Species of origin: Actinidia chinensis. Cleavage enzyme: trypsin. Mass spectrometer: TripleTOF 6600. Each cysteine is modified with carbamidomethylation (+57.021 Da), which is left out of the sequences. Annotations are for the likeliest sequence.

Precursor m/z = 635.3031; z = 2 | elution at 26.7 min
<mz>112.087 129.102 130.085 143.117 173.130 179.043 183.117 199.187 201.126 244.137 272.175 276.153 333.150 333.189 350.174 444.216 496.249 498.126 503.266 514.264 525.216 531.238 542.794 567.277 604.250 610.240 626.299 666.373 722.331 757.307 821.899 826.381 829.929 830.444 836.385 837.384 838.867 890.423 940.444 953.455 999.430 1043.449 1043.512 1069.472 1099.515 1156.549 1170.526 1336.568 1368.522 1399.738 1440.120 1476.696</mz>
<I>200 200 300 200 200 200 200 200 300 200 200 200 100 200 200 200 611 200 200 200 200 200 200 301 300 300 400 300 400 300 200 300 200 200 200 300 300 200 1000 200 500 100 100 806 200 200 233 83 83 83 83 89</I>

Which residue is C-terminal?
Lysine (K)

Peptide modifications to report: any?
None to report.

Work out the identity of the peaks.
333.189 [y2+], 496.249 [y3+], 666.373 [y5+], 826.381 [y6+], 940.444 [y7+], 1069.472 [y8+], 1170.526 [y9+], 201.126 [b2+], 444.216 [b4+], 604.250 [b5+], 129.102 [y1-H2O+], 130.085 [y1-NH3+], 757.307 [b7-NH3+], 173.130 [a2+], 626.299 [p-H2O++]

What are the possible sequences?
{"VTENCVAYWK": 0.99}

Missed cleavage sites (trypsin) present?
The peptide contains none.

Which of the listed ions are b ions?
b2, b4 and b5.

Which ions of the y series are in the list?
y2, y3, y5, y6, y7, y8 and y9.